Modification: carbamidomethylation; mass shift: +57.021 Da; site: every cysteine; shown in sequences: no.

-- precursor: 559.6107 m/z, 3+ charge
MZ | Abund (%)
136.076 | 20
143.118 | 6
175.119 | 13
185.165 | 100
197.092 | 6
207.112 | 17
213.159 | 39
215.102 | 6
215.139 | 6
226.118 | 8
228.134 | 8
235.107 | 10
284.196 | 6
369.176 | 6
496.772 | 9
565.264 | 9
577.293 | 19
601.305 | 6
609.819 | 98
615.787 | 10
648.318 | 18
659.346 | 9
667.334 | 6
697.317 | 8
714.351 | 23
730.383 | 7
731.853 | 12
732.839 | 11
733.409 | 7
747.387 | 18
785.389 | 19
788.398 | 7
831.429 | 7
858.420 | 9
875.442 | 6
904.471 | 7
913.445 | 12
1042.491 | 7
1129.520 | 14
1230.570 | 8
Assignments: 175.119 y1; 577.293 y5; 714.351 y6; 785.389 y7; 913.445 y8; 1042.491 y9; 1129.520 y10; 565.264 y10^2+; 1230.570 y11; 615.787 y11^2+; 697.317 y12^2+; 732.839 y13^2+; 213.159 b2; 284.196 b3; 185.165 a2; 207.112 int AY-CO; 235.107 int AY; 136.076 immonium Y
Assignment: LVAYTSEQAHSSVER [99%]
Modified residues: none | Formula: C71H113N21O26 | Bond coverage: 10 of 14 | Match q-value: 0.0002 | From protein: Aromatic-L-amino-acid decarboxylase (DDC, A0A671XEJ5) | Position in protein: 183-197 | Organism: Sparus aurata | Observed mass: 1675.810 Da | Residues whose order the peaks leave open: L1-V2, S11-E14

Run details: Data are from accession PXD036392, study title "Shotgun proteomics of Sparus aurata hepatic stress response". Origin (species): Sparus aurata. Sample details: material: liver; trial: hypoxia; time: 48 h. Digestion of the proteins employed trypsin. The peptides were measured on Q Exactive.